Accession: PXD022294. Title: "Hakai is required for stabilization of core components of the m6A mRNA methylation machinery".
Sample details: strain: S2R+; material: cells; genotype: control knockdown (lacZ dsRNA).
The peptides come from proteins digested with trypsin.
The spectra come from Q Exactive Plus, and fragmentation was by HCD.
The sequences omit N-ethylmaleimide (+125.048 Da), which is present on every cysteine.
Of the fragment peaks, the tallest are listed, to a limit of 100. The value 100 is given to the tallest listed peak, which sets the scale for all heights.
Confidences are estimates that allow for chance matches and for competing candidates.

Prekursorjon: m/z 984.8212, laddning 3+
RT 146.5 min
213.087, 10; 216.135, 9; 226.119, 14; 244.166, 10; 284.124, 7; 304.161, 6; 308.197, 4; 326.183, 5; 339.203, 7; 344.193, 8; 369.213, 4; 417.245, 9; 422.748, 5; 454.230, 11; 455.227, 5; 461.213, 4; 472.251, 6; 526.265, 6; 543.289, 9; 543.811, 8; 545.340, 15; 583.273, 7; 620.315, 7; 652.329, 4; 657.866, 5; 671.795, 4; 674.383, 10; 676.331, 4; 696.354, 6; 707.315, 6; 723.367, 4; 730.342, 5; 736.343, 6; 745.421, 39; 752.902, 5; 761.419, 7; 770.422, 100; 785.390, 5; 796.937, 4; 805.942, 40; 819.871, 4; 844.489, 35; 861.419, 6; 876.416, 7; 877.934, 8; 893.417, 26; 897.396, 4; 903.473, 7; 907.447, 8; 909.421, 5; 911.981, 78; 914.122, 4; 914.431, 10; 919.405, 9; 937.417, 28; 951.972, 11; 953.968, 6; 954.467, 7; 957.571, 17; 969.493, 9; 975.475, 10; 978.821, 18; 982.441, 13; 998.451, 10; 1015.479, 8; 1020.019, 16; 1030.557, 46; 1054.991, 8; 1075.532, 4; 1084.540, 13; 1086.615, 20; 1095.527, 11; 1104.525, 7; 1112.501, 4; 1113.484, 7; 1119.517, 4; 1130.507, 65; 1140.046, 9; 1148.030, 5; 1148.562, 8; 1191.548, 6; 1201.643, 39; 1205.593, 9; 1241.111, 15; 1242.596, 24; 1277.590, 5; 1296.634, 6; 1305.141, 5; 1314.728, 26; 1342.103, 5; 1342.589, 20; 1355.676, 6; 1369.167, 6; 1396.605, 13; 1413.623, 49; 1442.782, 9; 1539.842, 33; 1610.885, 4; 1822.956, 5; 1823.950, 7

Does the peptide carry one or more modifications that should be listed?
No, none to report.

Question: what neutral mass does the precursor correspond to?
Using (m/z − 1.00728) × 3, the mass is 2951.442 Da.

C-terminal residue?
It is arginine (R).

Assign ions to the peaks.
y2 +ER at 304.16; y3 +L at 417.25; y4 +K at 545.34; y5 +E at 674.38; y6 +A at 745.42; y7 +V at 844.49; y7++ at 422.75; y8 +L at 957.57; y9 +E at 1086.62; y9++ at 543.81; y10 +D at 1201.64; y11 +L at 1314.73; y11++ at 657.87; y12 +Q at 1442.78; y13 +P at 1539.84; y13++ at 770.42; y14 +A at 1610.89; y14++ at 805.94; y16 +PD at 1822.96; y16++ at 911.98; y17++ +D at 969.49; y18++ +T at 1020.02; y19++ +E at 1084.54; y20++ +Q at 1148.56; y21++ +N at 1205.59; y22++ +A at 1241.11; y23++ +Q at 1305.14; y24++ +Q at 1369.17; b2 +SK at 216.14; b3 +Q at 344.19; b4 +Q at 472.25; b5 +A at 543.29; b7 +NQ at 785.39; b8 +E at 914.43; b9 +T at 1015.48; b10 +D at 1130.51; b12 +PD at 1342.59; b12++ at 671.80; b13 +A at 1413.62; b13++ at 707.32; b15++ +PQ at 819.87; b16++ +L at 876.42; b18++ +DE at 998.45; b19++ +L at 1054.99; b20++ +V at 1104.53; b21++ +A at 1140.05; y13-H2O++ at 761.42; y14-H2O++ at 796.94; y16-NH3++ at 903.47; y19-H2O++ at 1075.53; y23-NH3++ at 1296.63; b3-H2O at 326.18; b4-NH3 at 455.23; b5-NH3 at 526.27; b10-H2O at 1112.50; b10-NH3 at 1113.48; b13-NH3 at 1396.61; b20-H2O++ at 1095.53; precursor-H2O+++ at 978.82; int DP at 213.09; int PQ at 226.12; int PDA at 284.12; int PQL at 339.20; int PQLD at 454.23; int PQLDE at 583.27; int PQLDEL at 696.35; y16 isotope at 1823.95

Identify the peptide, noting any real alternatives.
  SKQQANQETDPDAPQLDELVAEKLER (confident, 99%)

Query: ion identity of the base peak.
Identity of m/z 770.422: y13++ - the last 13 residues (PQLDELVAEKLER), charge 2+.

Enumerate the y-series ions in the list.
y2, y3, y4, y5, y6, y7, y8, y9, y10, y11, y12, y13, y14, y16, y17, y18, y19, y20, y21, y22, y23 and y24.

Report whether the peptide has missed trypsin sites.
Uncut after K2 and K23; total 2.

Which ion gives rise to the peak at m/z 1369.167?
At m/z 1369.167: y24++, corresponding to the last 24 residues (QQANQETDPDAPQLDELVAEKLER), charge 2+.